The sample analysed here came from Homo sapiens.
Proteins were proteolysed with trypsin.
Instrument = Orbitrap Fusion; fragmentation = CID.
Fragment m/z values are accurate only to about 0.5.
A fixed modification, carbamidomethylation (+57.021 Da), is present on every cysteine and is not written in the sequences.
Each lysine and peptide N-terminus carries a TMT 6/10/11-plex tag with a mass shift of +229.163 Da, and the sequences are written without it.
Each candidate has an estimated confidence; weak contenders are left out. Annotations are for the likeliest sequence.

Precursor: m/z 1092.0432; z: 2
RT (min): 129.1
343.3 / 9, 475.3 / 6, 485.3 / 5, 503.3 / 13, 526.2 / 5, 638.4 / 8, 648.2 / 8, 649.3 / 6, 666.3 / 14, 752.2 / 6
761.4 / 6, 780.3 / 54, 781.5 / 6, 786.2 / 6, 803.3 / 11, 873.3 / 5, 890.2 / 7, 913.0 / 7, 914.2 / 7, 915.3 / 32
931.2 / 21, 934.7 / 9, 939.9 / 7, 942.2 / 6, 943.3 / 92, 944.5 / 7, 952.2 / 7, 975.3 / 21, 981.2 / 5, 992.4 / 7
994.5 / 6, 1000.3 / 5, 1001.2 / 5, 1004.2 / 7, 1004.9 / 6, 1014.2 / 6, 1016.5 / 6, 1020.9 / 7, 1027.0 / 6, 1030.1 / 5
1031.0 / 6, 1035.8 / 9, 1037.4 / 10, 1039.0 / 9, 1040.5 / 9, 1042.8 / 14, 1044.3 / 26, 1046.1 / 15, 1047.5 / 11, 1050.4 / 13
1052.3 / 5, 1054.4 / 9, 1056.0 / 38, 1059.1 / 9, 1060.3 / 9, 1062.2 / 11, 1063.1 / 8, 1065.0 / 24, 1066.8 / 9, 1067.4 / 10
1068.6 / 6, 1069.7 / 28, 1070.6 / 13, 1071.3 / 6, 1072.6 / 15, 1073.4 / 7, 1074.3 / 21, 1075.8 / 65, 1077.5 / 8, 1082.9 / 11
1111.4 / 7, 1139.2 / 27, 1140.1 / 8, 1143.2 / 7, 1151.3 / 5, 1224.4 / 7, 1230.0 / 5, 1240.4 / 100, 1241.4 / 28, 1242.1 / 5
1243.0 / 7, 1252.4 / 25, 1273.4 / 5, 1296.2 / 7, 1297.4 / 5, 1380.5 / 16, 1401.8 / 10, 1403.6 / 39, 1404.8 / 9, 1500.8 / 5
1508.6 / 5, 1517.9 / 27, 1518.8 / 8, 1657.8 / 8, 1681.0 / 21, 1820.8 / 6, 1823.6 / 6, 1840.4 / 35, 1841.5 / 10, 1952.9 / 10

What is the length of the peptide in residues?
Length: 15 residues.

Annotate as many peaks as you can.
526.2 y4+, 803.3 y6+ +NY, 931.2 y7+ +Q, 1044.3 y8+ +I, 1240.4 y10+ +PV, 1403.6 y11+ +Y, 1840.4 y14+ +CYN, 503.3 b2+ +LC, 666.3 b3+ +Y, 780.3 b4+ +N, 943.3 b5+ +Y, 1040.5 b6+ +P, 1139.2 b7+ +V, 1252.4 b8+ +I, 1380.5 b9+ +Q, 1657.8 b11+ +NY, 1820.8 b12+ +Y, 786.2 y6-NH3+, 914.2 y7-NH3+, 1823.6 y14-NH3+, 485.3 b2-H2O+, 648.2 b3-H2O+, 752.2 a4+, 915.3 a5+, 1111.4 a7+, 1224.4 a8+, 1082.9 prec-H2O++, 1140.1 b7+ iso1, 1241.4 y10+ iso1, 1404.8 y11+ iso1, 1841.5 y14+ iso1

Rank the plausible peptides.
#1 LCYNYPVIQNYYTSR, 99%

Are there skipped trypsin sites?
The peptide contains none.